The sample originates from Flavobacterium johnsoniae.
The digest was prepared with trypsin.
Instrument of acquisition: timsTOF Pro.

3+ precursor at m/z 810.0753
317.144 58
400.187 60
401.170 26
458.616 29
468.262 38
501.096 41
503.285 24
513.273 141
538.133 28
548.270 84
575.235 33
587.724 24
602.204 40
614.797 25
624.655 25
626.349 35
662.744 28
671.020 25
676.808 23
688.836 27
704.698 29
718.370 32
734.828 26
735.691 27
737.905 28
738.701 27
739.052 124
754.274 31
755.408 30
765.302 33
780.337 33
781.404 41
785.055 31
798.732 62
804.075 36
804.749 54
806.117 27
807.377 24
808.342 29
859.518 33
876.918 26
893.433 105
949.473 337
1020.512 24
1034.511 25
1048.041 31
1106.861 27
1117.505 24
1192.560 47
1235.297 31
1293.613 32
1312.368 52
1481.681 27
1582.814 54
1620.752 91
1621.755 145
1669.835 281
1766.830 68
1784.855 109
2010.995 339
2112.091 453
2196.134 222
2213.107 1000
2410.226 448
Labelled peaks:
513.27	y(4)
755.41	y(6) +EL
1582.81	y(13)
1669.84	y(14) +S
1784.86	y(15) +D
949.47	y(16)^2+ +L
2011.00	y(17) +I
2112.09	y(18) +T
704.70	y(18)^3+
2213.11	y(19) +T
317.14	b(3) +SQT
1766.83	y(15)-H2O
1048.04	y(18)-NH3^2+
400.19	b(4)-H2O
401.17	b(4)-NH3
626.35	b(6)-H2O
893.43	b(16)-NH3^2+
804.08	parent-H2O^3+
Likeliest peptide: SQTTILDSGDQQKRDELTHQK (probable, 90%)
Formula: C99H166N32O39
Calculated mass: 2427.1990 Da
Mass error: +2.1 ppm
Explained intensity: 57%
From protein: Outer membrane receptor proteins, mostly Fe transport (SAMN05444388_101457, A0A1M5GKQ4)
Position in protein: 357-377
Taxon: Flavobacterium johnsoniae
Measured neutral mass: 2427.204 Da
Residues whose order the peaks leave open: S1-Q2, G9-D15, E16-L17, T18-K21